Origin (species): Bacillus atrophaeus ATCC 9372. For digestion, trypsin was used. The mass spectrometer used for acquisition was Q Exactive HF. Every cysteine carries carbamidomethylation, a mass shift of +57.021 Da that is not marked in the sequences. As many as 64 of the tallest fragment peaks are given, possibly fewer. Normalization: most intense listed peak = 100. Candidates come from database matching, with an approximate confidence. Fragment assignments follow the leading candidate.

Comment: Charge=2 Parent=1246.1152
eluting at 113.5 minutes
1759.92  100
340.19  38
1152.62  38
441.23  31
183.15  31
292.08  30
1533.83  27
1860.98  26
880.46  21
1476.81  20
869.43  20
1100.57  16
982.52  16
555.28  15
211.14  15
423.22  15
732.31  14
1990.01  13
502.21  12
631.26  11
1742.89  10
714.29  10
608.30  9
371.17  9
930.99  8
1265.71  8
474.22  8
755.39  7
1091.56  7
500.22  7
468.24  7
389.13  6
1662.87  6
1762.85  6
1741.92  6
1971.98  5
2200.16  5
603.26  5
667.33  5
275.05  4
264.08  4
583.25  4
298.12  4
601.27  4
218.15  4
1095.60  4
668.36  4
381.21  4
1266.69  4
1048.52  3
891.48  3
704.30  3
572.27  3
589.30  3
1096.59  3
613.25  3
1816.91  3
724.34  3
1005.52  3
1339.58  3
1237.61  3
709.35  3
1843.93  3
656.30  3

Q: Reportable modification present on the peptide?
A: No modification to report.

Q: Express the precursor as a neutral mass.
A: Evaluating 2 × (m/z − 1.00728) gives 2490.216 Da.

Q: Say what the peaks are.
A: 1759.92 y17, 340.19 int. PIE, 1152.62 y11, 441.23 int. PIET, 183.15 int. PI-CO, 292.08 b2, 1533.83 y15, 1860.98 y18, 880.46 y17++, 1476.81 y14, 869.43 y8, 1100.57 y21++, 982.52 y9, 555.28 y5, 211.14 int. PI, 732.31 b6, 1990.01 y19, 502.21 b4, 631.26 b5, 1742.89 y17-NH3, 714.29 b6-H2O, 608.30 int. PEGPNI, 371.17 int. CPI, 930.99 y18++, 1265.71 y12, 474.22 a4, 755.39 y7, 1091.56 y21-H2O++, 500.22 int. CPIE, 468.24 y4, 389.13 b3, 1662.87 y16, 1741.92 y17-H2O, 1971.98 y19-H2O, 2200.16 y21, 603.26 a5, 667.33 int. PIETPE, 264.08 a2, 218.15 y2, 1095.60 y10, 668.36 y6, 381.21 y3, 613.25 b5-H2O, 1237.61 p-NH3++, 1843.93 y18-NH3

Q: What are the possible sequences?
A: MCPIETPEGPNIGLINSLSSYAK
Conf.: 99%
Could also be: -

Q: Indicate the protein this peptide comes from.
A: DNA-directed RNA polymerase subunit beta (rpoB, A0ABM5M3Q1), residues 514 to 536.

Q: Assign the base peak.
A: The m/z 1759.92 peak is y17, meaning the last 17 residues (PEGPNIGLINSLSSYAK), charge 1+.

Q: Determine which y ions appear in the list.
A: y2, y3, y4, y5, y6, y7, y8, y9, y10, y11, y12, y14, y15, y16, y17, y18, y19 and y21.

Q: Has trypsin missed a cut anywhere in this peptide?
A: No missed sites.